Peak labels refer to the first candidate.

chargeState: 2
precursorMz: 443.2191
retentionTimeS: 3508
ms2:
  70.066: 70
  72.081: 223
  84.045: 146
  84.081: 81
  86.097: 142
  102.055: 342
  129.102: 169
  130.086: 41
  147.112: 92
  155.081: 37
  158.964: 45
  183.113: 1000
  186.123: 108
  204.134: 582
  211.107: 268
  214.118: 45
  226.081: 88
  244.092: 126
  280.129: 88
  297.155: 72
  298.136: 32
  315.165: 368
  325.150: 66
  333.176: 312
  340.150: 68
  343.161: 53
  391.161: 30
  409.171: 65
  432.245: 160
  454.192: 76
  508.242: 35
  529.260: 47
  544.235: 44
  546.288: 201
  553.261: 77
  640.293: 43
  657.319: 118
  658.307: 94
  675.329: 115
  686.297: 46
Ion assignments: y1 +K at 147.112, y2 +G at 204.134, y3 +E at 333.176, y4 +V at 432.245, y5 +N at 546.288, y6 +E at 675.329, b2 +(-17.03)-QV at 211.107, b3 +E at 340.150, b4 +N at 454.192, b5 +V at 553.261, y1-H2O at 129.102, y1-NH3 at 130.086, y2-H2O at 186.123, y3-H2O at 315.165, y5-NH3 at 529.260, y6-H2O at 657.319, y6-NH3 at 658.307, a1 at 84.045, a2 at 183.113, NV internal at 214.118, EN-H2O internal at 226.081, EN internal at 244.092, VEN-H2O internal at 325.150, VEN internal at 343.161, imm(V) at 72.081, imm(K-NH3) at 84.081, imm(E) at 102.055
Candidate: (-17.03)-QVENVEGK (99%)
Formula: C37H60N10O15
Theoretical neutral mass: 884.4240 Da
Mass error: -0.4 ppm
Intensity explained: 87%
Observed mass: 884.424 Da
Order not fixed by the main ion series: Q1-V2

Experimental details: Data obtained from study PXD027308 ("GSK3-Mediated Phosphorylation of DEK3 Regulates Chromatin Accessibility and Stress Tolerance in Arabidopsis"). The origin of the sample is Arabidopsis thaliana. Sample conditions: material: seedling nuclei; time: 10 days old; genotype: DEK3 T313D-GFP (phospho-mimic); treatment: GFP immunoprecipitation; extract: anti-GFP pull-down of cross-linked nuclear extract. Digestion protease: trypsin. Spectra from Q Exactive, fragmentation method HCD.